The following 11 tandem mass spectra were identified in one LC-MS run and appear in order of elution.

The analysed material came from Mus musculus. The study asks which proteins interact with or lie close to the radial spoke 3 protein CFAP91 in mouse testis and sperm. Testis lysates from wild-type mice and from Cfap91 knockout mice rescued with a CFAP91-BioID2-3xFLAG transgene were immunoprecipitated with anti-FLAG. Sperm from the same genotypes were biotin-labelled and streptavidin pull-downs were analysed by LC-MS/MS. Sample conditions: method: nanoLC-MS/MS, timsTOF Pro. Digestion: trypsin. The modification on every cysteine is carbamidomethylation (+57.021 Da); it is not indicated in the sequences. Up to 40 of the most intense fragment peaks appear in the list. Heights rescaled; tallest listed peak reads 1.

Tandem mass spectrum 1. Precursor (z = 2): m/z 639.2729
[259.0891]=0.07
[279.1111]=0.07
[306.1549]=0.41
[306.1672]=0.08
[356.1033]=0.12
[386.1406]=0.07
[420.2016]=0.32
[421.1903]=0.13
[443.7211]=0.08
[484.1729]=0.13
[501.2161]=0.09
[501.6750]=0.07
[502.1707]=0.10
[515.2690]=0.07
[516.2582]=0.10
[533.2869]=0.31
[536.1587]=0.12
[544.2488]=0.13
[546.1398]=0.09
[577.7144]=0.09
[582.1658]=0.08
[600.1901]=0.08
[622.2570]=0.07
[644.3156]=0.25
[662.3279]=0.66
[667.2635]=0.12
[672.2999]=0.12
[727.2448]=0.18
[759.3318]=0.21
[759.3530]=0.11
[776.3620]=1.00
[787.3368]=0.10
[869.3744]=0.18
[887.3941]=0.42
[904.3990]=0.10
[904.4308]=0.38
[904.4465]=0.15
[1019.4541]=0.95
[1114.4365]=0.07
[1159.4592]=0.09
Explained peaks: 306.1549 = y2 +MR; 420.2016 = y3 +N; 533.2869 = y4 +L; 662.3279 = y5 +E; 776.3620 = y6 +N; 904.4308 = y7 +Q; 1019.4541 = y8 +D; 259.0891 = b2 +EE; 502.1707 = b4 +DQ; 516.2582 = y4-NH3; 644.3156 = y5-H2O; 759.3530 = y6-NH3; 887.3941 = y7-NH3; 443.7211 = y7-H2O++; 356.1033 = b3-H2O; 484.1729 = b4-H2O; 727.2448 = b6-H2O
Candidates:
- EEDQNELNMR - 99%
Modified residues: none
Chemical formula: C49H80N16O22S
Error: -3.2 ppm
Intensity explained: 70%
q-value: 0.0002
Organism: Mus musculus

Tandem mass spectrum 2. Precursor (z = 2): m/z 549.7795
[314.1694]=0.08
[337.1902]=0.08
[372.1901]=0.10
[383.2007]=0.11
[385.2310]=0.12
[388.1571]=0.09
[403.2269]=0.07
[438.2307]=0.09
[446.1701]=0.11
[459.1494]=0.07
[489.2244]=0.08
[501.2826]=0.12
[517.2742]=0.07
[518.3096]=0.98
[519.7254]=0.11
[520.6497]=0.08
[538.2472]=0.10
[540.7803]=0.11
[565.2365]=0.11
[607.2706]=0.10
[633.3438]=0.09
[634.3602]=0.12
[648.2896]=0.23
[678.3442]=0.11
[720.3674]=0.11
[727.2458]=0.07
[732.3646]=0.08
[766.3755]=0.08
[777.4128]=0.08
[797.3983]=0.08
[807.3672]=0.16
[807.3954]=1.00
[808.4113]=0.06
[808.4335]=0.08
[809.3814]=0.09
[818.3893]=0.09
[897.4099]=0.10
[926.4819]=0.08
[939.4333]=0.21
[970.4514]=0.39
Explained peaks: 518.3096 = y4; 633.3438 = y5 +D; 720.3674 = y6 +S; 807.3954 = y7 +S; 970.4514 = y8 +Y; 501.2826 = y4-NH3; 540.7803 = precursor-H2O++
Candidates:
- KYSSDPVFR - 99%
Modified residues: none
Chemical formula: C50H75N13O15
Error: -5.6 ppm
Intensity explained: 46%
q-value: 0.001
Organism: Mus musculus

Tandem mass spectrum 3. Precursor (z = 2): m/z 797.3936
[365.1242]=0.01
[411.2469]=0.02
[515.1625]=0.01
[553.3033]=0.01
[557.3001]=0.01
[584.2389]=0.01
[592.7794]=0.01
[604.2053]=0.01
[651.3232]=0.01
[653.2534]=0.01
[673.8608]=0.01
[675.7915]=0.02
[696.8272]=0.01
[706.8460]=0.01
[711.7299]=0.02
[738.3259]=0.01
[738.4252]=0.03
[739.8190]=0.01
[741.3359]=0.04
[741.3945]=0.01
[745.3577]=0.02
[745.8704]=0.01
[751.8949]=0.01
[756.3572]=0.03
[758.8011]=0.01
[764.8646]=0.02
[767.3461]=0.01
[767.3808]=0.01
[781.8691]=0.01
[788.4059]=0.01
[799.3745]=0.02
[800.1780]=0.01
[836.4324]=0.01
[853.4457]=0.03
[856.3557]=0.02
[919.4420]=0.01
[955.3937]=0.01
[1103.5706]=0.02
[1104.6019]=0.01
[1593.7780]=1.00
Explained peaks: 411.2469 = y3 +VHR; 738.4252 = y6 +VLD; 853.4457 = y7 +D; 673.8608 = y11++; 741.3359 = b6; 856.3557 = b7 +D; 836.4324 = y7-NH3; 745.3577 = y12-NH3++; 1593.7780 = precursor
Candidates:
- SCKDHLDVLDVHR - 90%
Modified residues: only the fixed ones
Chemical formula: C66H108N22O22S
Error: -0.2 ppm
Intensity explained: 74%
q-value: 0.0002
Organism: Mus musculus

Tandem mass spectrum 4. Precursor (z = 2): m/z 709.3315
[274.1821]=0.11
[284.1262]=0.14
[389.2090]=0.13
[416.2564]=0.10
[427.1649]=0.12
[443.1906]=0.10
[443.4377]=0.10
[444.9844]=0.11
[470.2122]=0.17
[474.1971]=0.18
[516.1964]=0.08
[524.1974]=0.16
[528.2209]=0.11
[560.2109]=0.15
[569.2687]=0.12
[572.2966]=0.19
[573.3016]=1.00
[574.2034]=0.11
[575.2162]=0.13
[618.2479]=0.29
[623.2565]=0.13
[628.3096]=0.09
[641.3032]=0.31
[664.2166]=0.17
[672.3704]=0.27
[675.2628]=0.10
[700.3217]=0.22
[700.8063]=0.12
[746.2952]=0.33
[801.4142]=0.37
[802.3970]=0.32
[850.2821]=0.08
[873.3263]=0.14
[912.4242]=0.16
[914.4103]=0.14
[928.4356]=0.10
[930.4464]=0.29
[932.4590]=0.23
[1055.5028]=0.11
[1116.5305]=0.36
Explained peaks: 274.1821 = y2 +VR; 389.2090 = y3 +D; 573.3016 = y5 +SP; 672.3704 = y6 +V; 801.4142 = y7 +E; 930.4464 = y8 +E; 1116.5305 = y9 +W; 746.2952 = b6; 912.4242 = y8-H2O; 284.1262 = b3-H2O; 470.2122 = b4-H2O; 700.3217 = precursor-H2O++; 700.8063 = precursor-NH3++
Candidates:
- ATEWEEVSPDVR - 99%
Modified residues: none
Chemical formula: C61H92N16O23
Error: -2.6 ppm
Intensity explained: 48%
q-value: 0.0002
Organism: Mus musculus

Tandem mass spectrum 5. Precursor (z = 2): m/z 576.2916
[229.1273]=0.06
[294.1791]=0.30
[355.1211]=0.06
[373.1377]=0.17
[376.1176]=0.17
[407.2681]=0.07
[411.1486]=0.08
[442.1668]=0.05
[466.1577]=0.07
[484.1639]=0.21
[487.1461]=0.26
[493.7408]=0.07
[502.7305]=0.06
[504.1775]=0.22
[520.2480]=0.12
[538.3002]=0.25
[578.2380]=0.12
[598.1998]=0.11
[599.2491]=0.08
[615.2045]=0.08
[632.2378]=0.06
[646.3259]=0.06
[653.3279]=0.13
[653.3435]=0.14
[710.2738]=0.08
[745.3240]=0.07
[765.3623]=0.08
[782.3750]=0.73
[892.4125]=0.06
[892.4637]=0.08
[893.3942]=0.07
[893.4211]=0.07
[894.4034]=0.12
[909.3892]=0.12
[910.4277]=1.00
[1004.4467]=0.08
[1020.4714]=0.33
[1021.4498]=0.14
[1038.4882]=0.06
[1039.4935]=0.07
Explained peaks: 294.1791 = y2 +FK; 407.2681 = y3 +I; 538.3002 = y4 +M; 653.3279 = y5 +D; 782.3750 = y6 +E; 910.4277 = y7 +Q; 1038.4882 = y8 +Q; 745.3240 = b6; 892.4125 = y7-H2O; 893.3942 = y7-NH3; 1020.4714 = y8-H2O; 1021.4498 = y8-NH3; 376.1176 = int EDM; 893.4211 = y7-H2O iso1; 1039.4935 = y8 iso1
Candidates:
- LQQEDMIFK - 99%
Modified residues: none
Chemical formula: C51H82N12O16S
Error: -0.5 ppm
Intensity explained: 57%
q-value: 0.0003
Organism: Mus musculus

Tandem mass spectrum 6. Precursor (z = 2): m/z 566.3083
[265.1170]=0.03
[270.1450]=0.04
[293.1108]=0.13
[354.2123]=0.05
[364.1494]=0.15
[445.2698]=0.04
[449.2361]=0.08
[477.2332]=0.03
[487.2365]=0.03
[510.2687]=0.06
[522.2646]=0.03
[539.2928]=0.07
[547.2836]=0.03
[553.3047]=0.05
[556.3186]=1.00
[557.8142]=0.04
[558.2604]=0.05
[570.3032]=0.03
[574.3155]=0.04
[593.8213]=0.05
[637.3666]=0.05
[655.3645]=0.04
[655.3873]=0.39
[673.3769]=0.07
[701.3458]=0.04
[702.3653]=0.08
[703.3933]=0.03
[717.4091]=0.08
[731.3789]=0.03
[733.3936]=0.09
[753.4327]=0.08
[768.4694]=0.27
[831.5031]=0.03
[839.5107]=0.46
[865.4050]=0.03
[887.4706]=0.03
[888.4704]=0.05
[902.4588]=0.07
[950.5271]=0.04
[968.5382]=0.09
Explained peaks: 556.3186 = y5; 655.3873 = y6 +V; 768.4694 = y7 +L; 839.5107 = y8 +A; 293.1108 = b2 +YE; 364.1494 = b3 +A; 477.2332 = b4 +L; 539.2928 = y5-NH3; 265.1170 = a2; 449.2361 = a4
Candidates:
- YEALVPGNIR - 99%
Modified residues: none
Chemical formula: C51H82N14O15
Error: -5.6 ppm
Intensity explained: 64%
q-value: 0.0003
Organism: Mus musculus

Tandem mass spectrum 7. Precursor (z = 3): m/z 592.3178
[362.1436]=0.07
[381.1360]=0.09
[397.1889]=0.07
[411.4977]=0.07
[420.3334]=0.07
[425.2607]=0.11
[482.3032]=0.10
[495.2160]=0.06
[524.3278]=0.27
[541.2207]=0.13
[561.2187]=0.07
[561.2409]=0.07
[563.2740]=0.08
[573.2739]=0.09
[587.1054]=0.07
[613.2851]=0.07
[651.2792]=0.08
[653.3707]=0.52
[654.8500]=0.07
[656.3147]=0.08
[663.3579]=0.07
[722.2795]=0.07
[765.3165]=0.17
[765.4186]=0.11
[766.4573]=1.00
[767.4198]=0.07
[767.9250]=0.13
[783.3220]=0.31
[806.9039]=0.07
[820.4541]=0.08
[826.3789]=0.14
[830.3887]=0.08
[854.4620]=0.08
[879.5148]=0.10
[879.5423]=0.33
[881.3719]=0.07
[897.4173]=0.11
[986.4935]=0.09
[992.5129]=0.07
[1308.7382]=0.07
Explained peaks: 425.2607 = y3 +HLR; 524.3278 = y4 +V; 653.3707 = y5 +E; 766.4573 = y6 +L; 879.5423 = y7 +L; 783.3220 = b9; 651.2792 = b8-NH3; 765.3165 = b9-H2O; 541.2207 = int PQAED
Candidates:
- AGGGPQAEDLLLEVHLR - 90%
Modified residues: none
Chemical formula: C77H127N23O25
Error: -3.3 ppm
Intensity explained: 54%
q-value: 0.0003
Organism: Mus musculus

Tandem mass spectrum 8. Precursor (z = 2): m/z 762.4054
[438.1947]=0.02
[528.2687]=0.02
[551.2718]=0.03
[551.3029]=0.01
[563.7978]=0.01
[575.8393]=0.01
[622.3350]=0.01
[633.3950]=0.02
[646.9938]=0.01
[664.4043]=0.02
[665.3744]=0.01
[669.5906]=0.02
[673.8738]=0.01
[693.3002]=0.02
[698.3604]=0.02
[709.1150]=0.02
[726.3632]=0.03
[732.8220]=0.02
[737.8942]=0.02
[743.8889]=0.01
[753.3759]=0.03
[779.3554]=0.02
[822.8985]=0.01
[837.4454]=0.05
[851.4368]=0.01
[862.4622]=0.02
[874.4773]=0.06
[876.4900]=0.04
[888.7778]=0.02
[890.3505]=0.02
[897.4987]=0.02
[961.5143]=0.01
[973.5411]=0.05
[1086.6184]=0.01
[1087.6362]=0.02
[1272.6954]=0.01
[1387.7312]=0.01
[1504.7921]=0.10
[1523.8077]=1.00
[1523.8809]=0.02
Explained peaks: 874.4773 = y7; 973.5411 = y8 +V; 1086.6184 = y9 +I; 1272.6954 = y10 +W; 665.3744 = y11++ +G; 438.1947 = b4; 551.2718 = b5 +I; 1523.8077 = precursor
Candidates:
- HGGWIVENFPLVR - 90%
Modified residues: none
Chemical formula: C72H106N20O17
Error: -5.4 ppm
Intensity explained: 64%
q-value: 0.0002
Organism: Mus musculus

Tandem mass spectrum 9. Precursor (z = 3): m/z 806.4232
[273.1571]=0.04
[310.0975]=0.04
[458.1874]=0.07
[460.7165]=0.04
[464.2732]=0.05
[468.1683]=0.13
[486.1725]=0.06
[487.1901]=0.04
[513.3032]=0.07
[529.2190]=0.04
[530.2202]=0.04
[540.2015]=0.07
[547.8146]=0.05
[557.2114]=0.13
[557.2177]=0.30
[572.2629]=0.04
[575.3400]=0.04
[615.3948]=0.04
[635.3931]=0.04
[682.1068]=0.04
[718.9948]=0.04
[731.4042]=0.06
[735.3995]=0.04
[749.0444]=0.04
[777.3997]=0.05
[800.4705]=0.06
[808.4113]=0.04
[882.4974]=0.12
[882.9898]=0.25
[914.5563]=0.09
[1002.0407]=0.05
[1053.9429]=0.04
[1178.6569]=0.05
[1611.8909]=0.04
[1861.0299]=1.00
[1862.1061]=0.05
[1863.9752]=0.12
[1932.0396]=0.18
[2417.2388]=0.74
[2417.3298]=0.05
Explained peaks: 800.4705 = y8; 575.3400 = y11++ +HVL; 882.4974 = y17++; 1861.0299 = y18 +P; 1932.0396 = y19 +A; 1002.0407 = y20++ +A; 557.2177 = b6; 468.1683 = b5-H2O; 2417.2388 = precursor
Candidates:
- SPDDAAPPPAYSVHVLSSLLPGAR - 90%
Modified residues: none
Chemical formula: C108H169N29O34
Error: +3.8 ppm
Intensity explained: 59%
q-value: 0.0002
Organism: Mus musculus

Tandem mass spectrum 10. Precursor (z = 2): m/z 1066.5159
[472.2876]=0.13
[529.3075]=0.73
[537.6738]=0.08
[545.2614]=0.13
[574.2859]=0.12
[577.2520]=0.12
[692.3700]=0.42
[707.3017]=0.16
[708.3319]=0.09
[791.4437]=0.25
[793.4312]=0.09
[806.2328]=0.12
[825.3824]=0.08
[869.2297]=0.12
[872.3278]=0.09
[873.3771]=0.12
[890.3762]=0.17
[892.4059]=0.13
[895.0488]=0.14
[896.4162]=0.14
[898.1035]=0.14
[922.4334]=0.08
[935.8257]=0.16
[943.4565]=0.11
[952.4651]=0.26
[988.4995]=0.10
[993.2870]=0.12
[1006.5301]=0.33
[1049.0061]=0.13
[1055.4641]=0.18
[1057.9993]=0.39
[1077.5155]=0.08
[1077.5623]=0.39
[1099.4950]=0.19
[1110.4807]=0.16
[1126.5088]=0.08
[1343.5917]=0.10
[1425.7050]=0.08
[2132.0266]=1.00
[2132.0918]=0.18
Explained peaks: 472.2876 = y4; 529.3075 = y5 +G; 692.3700 = y6 +Y; 791.4437 = y7 +V; 1006.5301 = y9 +SQ; 1077.5623 = y10 +A; 1425.7050 = y13 +SNF; 952.4651 = y17++; 1055.4641 = b9; 1126.5088 = b10 +A; 943.4565 = y17-H2O++; 890.3762 = b8-H2O; 1057.9993 = precursor-NH3++; 2132.0266 = precursor
Candidates:
- DIISDYSNFASQVYGPLSR - 90%
Modified residues: none
Chemical formula: C95H142N24O32
Error: -2.3 ppm
Intensity explained: 59%
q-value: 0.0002
Organism: Mus musculus

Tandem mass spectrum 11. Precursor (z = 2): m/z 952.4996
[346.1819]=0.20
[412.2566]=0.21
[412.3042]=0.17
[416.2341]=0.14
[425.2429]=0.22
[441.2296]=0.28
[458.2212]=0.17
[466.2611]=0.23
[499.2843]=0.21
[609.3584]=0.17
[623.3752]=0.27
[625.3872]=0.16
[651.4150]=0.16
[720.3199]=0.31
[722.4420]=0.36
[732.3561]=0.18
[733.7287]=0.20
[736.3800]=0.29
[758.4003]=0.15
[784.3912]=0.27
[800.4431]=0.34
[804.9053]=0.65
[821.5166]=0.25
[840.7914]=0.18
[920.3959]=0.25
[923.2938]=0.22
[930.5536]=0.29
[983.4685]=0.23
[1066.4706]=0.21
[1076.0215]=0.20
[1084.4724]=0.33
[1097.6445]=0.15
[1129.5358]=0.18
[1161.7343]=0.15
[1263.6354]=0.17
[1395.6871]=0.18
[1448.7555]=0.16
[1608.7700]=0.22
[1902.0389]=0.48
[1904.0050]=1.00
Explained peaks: 720.3199 = y7; 623.3752 = b6; 722.4420 = b7 +V; 821.5166 = b8 +V; 1097.6445 = b10 +YL; 1066.4706 = y10-NH3; 1263.6354 = y12-H2O; 1904.0050 = precursor
Candidates:
- ALLPDLVVYLSDAESNGK - 90%
Modified residues: none
Chemical formula: C85H138N20O29
Error: -4.8 ppm
Intensity explained: 27%
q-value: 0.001
Organism: Mus musculus